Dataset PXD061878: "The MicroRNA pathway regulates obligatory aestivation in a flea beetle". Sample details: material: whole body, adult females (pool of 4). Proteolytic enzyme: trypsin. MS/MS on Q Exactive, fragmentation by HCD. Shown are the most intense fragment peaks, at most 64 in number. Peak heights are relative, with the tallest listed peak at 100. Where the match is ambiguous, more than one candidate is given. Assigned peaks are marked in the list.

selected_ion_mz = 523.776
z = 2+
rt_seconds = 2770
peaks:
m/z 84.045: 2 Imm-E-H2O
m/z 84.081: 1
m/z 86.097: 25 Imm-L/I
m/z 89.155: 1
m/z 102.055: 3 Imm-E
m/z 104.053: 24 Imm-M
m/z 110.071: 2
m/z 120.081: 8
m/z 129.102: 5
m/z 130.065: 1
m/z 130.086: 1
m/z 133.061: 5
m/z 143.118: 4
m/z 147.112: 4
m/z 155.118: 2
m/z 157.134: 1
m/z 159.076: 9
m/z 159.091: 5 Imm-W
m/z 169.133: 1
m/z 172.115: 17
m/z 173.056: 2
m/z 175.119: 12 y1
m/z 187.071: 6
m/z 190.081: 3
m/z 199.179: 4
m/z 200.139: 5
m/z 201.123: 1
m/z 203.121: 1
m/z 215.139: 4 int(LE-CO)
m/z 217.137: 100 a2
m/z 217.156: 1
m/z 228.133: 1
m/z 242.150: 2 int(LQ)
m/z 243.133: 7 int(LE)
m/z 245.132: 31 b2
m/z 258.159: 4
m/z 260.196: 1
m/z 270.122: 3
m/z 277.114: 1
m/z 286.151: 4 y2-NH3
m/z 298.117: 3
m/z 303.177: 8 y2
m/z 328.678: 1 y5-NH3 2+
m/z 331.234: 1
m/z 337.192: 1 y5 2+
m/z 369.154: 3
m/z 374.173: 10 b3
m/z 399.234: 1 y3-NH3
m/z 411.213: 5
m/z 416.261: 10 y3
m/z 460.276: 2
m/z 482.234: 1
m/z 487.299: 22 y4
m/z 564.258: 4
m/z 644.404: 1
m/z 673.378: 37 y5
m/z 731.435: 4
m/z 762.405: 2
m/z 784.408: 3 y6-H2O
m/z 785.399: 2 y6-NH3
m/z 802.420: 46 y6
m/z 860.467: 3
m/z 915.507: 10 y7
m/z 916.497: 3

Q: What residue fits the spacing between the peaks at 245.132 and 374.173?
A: They sit 129.041 apart, and that matches glutamate (E) (residue mass 129.043).

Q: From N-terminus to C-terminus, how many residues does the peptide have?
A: Length: 8 residues.

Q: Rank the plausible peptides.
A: MLEWALQR, 99%